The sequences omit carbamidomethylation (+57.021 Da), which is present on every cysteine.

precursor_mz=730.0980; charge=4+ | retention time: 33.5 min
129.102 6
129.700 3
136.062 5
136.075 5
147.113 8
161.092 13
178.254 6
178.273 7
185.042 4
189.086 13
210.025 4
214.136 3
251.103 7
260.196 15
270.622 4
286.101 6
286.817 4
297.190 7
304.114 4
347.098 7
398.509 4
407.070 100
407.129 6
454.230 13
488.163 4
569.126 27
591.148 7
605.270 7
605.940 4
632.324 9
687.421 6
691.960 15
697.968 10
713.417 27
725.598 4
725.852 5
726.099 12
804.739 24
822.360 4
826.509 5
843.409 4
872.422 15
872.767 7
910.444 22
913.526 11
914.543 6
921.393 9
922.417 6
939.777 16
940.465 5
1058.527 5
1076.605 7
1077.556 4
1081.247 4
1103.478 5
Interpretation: TSDSDPAKHGEQHEGQHYSIPLQDLK (90%)
Mods: none
Molecular formula: C124H189N37O45
Intensity explained: 43%
Bond coverage: 10 of 25
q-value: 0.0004
From protein: Small ribosomal subunit protein mS29 (Dap3, Q9ER88)
Position in protein: 44-69
Protein's organism: Mus musculus
Residues the ladder does not order: T1-S2, S4-D5, P6-K8, H9-H17, P21-D24
Marked peaks:
129.102,y_1-H2O
136.075,Imm-Y
147.113,y_1
161.092,a_2
189.086,b_2
260.196,y_2
286.101,b_3-H2O
297.190,int. PAK
304.114,b_3
454.230,int. PLQD
488.163,b_5-H2O
697.968,b_19^3+
713.417,y_6
725.598,prec-H2O^4+
725.852,prec-NH3^4+
726.099,prec-NH3^4+ isotope
804.739,y_21^3+
826.509,y_7
910.444,y_24^3+
913.526,y_8
921.393,b_17^2+
1058.527,y_18^2+
1076.605,y_9

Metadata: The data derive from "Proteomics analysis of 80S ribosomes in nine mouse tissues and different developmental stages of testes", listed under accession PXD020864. Origin (species): Mus musculus. Recorded for this sample: material: kidney; time: adult; extract: 80S ribosome (monosome) proteins. Proteolysis: trypsin. Fragmentation by HCD; spectra measured on Orbitrap Fusion Lumos.